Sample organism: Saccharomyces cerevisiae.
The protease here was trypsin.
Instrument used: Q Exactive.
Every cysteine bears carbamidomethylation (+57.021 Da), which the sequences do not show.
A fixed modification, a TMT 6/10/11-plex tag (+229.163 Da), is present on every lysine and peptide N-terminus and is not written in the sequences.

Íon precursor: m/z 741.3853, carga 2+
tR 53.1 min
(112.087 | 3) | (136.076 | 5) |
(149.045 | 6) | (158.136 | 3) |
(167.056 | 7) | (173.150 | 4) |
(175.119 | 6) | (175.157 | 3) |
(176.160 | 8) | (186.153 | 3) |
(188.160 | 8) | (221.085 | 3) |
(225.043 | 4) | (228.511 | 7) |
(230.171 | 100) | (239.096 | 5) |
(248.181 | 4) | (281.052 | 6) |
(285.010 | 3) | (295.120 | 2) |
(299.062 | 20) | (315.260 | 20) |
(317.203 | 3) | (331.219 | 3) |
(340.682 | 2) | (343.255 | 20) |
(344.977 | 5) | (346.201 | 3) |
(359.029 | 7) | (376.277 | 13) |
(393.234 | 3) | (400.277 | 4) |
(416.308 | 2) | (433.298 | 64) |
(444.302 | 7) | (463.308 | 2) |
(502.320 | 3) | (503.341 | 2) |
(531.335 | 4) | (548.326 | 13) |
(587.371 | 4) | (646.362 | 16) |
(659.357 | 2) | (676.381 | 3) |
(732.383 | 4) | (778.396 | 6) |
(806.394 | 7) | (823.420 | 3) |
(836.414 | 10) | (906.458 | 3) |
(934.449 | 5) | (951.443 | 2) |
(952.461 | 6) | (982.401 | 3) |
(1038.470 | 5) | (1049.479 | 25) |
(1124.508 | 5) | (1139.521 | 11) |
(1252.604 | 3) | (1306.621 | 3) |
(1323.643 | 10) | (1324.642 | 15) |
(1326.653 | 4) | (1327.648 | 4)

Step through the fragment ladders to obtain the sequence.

With m/z 741.3853 and charge 2+, the precursor has a neutral mass of 1480.756 Da.

y series | from C-terminus | start H2O + H+ (19.018):
y1 376.277: +357.259 = K(+229.16)
y2 433.298: +57.021 = G
y3 548.326: +115.028 = possibly D
y4 676.381: +128.055 = Q
y5 836.414: +160.033 = C(+57.02)
y6 951.443: +115.029 = D
y7 1038.470: +87.027 = S
y8 1139.521: +101.051 = T
Last y -> MH+ (whole peptide): 342.24 = L/I with the terminal +229.16

Reading the b ions from the N-terminus, with a proton (1.007) as the start:
b1 343.255: +342.248 = L/I with the terminal +229.16
b2 444.302: +101.047 = T
b3 531.335: +87.033 = S
b4 646.362: +115.027 = D
b5 806.394: +160.032 = C(+57.02)
b6 934.449: +128.055 = Q
b7 1049.479: +115.030 = possibly D
Interval from the last b ion to the full peptide (MH+ less H2O): 414.27 = a gap that may be G + K(+229.16) (this step gives no order)

Reading, N- to C-terminus: LTSDCQ{115.030}GK (unresolved stretches are given as masses). Mass does not tell L from I, so L stands for either.

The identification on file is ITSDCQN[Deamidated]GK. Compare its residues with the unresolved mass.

115.030 = N[Deamidated] (calculated 115.027)
The peptide's calculated mass is 1480.760 Da.

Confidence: 99%
What each peak is: 230.171 tag ion, 315.260 a1, 343.255 b1, 376.277 y1, 416.308 a2, 433.298 y2, 444.302 b2, 503.341 a3, 531.335 b3, 548.326 y3, 646.362 b4, 659.357 y4-NH3, 676.381 y4, 732.383 parent-H2O²⁺, 778.396 a5, 806.394 b5, 836.414 y5, 906.458 a6, 934.449 b6, 951.443 y6, 1038.470 y7, 1049.479 b7, 1139.521 y8